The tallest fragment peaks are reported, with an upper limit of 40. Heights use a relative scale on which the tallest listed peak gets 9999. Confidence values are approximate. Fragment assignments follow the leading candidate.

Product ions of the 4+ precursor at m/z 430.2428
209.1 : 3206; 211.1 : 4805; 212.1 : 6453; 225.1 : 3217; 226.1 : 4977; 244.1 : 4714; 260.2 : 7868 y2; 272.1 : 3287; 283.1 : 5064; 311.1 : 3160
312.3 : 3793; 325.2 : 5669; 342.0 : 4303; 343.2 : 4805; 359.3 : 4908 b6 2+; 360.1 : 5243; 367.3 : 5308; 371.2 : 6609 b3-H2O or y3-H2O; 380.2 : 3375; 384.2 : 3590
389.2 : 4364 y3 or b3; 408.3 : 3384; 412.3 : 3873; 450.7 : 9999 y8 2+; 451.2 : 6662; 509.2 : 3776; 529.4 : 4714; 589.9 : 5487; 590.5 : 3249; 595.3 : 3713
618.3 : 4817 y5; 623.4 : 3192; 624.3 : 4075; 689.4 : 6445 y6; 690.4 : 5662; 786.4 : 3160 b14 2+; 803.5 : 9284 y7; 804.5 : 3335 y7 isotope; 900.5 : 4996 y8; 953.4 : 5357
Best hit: YKPLNTTPNATKEIK
Assignment confidence: 99%
Modifications: none; Calculated mass: 1716.9410 Da; Precursor error: +0.6 ppm; Explained intensity: 34%; Cleavages seen: 7 of 14; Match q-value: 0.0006; Protein: Serine/threonine-protein phosphatase 1 regulatory subunit 10 (PPP1R10, Q96QC0); Position in protein: 263-277; Protein's organism: Homo sapiens

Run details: The origin of the sample is Homo sapiens. Sample details: strain: HEK293A; material: cells; genotype: co-transfected NTD-RRP1B and CTD-PP1g split TurboID; treatment: biotin labeling; time: 4 h biotin labeling; extract: streptavidin affinity purification, on-bead digestion. The protease used was trypsin. The mass spectrometer used was LTQ Orbitrap, with HCD as the fragmentation method. Expect fragment mass errors of up to 0.5 m/z.